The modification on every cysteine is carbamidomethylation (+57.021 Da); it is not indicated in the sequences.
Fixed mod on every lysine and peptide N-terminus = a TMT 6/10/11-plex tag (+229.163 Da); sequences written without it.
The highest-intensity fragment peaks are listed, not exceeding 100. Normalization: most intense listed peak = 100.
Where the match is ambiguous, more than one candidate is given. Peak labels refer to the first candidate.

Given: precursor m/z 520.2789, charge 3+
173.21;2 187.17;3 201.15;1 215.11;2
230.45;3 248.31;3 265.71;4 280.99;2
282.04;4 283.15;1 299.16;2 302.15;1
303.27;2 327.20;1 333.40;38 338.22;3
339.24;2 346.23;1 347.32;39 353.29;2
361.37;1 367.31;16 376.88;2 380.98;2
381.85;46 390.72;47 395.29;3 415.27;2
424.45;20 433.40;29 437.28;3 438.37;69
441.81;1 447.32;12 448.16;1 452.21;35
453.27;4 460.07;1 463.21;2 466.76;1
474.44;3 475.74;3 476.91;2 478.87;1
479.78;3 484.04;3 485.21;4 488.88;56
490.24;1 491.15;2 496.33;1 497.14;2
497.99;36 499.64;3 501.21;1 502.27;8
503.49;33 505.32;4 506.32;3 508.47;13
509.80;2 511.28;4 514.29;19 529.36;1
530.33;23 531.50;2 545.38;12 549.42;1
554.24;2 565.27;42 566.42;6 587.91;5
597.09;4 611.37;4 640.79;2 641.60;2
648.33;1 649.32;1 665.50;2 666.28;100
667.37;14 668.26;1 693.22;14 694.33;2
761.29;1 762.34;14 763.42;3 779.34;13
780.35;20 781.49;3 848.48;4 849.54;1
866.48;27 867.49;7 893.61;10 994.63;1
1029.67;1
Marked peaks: y5 666.28, b5-H2O++ 438.37, b6-H2O++ 488.88, y6++ or b4++ 390.72, y4 565.27, b3++ 347.32, y5++ 333.40, b6++ 497.99, y3 452.21, y7 866.48, b2 530.33, b4 780.35, precursor-H2O+++ 514.29, b1 367.31, y5 13C 667.37, b4-H2O or y6-NH3 762.34, b3 or b9++ 693.22, y6 779.34, b5++ 447.32, b7-H2O++ 545.38, a2 502.27, y7 13C 867.49, y4 13C 566.42, b2++ 265.71, b8++ 611.37, y7-H2O 848.48, y3 13C 453.27, y2 338.22, b4 13C 781.49, b2 13C 531.50, y7-H2O 13C 849.54
ID: HYYSITINYR, 99%
PTMs: only the fixed ones; Elemental formula: C70[13C]4H108N17[15N]O19; Monoisotopic mass: 1557.8143 Da; Matched intensity: 71%; Bonds covered: 8 of 9; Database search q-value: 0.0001; From protein: 26S proteasome non-ATPase regulatory subunit 14 (PSMD14, O00487); Taxon: Homo sapiens

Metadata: The sample under study is from Homo sapiens. Experimental condition: material: cells; health: high grade serous ovarian cancer; extract: acetyl-lysine peptide enrichment (acetylome); multiplexed conditions: cell line pairs (platinum-sensitive and resistant), carboplatin 8 h, 24 h or vehicle, plus bridge channel. The proteins had been digested by trypsin. The instrument was Orbitrap Fusion, and the fragmentation method was CID. MS2 resolution: low (0.5 m/z tolerance).